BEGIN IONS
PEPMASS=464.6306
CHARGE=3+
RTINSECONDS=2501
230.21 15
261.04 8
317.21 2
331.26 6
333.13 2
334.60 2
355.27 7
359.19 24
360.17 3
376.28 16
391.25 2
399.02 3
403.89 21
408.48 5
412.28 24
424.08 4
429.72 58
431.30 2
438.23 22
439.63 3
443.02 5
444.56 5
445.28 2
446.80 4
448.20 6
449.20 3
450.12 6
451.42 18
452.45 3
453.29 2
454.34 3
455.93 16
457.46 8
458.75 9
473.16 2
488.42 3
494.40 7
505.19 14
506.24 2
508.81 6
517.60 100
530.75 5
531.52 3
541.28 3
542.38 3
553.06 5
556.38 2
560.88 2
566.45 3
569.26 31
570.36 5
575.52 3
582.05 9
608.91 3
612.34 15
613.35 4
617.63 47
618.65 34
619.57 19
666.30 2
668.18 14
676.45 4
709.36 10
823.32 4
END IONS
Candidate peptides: {"[TMT6plex]-EPLPPPRK[TMT6plex]": 0.85}
Modifications: a TMT 6/10/11-plex tag on the N-terminus and a TMT 6/10/11-plex tag on K8
Explained intensity: 39%
Backbone bonds with an ion: 4 of 7
Residues the ladder does not order: P2-L3, P5-R7
Fragment annotation:
376.28: y1 +K[TMT6plex]
412.28: y5^2+
517.60: y7^2+ +PL
359.19: b1 +[TMT6plex]-E
569.26: b3 +PL
666.30: b4 +P
612.34: y3-NH3
709.36: y4-NH3
438.23: b2-H2O
541.28: a3
458.75: precursor-H2O^3+
360.17: b1 isotope
570.36: b3 isotope
613.35: y3-NH3 isotope

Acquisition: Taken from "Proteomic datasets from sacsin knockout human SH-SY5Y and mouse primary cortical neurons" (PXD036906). Sample: Mus musculus. Proteins were subjected to digestion with trypsin. MS/MS fragmentation: CID. Fragment masses are of low resolution, good to about 0.5 m/z.